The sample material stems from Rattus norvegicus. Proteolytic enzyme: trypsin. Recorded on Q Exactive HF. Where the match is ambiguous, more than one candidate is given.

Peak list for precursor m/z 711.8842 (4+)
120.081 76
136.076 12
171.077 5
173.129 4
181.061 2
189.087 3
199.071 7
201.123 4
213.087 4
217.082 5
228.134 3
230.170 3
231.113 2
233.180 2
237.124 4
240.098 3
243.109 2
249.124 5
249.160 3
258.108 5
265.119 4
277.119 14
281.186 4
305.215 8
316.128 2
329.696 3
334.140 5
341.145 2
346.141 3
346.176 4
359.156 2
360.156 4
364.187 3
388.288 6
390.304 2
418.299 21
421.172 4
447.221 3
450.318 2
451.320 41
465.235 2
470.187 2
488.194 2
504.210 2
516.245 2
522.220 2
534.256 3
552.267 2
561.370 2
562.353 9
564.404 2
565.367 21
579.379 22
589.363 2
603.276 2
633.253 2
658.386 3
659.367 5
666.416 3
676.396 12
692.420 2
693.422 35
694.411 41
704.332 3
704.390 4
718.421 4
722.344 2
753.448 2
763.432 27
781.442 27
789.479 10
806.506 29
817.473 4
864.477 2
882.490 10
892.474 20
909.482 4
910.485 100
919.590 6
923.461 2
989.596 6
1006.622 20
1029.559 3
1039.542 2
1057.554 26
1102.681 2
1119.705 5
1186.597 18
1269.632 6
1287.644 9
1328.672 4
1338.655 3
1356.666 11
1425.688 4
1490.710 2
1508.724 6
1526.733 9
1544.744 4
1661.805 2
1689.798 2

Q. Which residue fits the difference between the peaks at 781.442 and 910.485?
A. Difference 129.043, in line with glutamate (E) (residue mass 129.043).

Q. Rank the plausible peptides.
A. [+304.2071]-LFESEFETSSTYISILNQK[+304.2071]
Confidence in the match: 99%

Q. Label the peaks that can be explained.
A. imm F 120.081, imm Y 136.076, int TS-H2O 171.077, int IS-CO 173.129, int TS 189.087, int ES-H2O 199.071, int IS 201.123, int ES 217.082, int LN 228.134, int TY-CO 237.124, int NQ 243.109, int FE-CO 249.124, int TY 265.119, int FE 277.119, tag ion 305.215, int YIS-H2O 346.176, int YIS 364.187, a1 390.304, b1 418.299, y1 451.320, int STYI 465.235, y2-H2O 561.370, y2-NH3 562.353, b2 565.367, y2 579.379, a3 666.416, b3-H2O 676.396, y9++ 692.420, y3 693.422, b3 694.411, a4 753.448, b4-H2O 763.432, b4 781.442, y4-NH3 789.479, y4 806.506, a5 882.490, b5-H2O 892.474, b5 910.485, y5 919.590, y6-NH3 989.596, y6 1006.622, a6 1029.559, b6-H2O 1039.542, b6 1057.554, y7-NH3 1102.681, y7 1119.705, b7 1186.597, b8-H2O 1269.632, b8 1287.644, b9-H2O 1356.666, b11-H2O 1544.744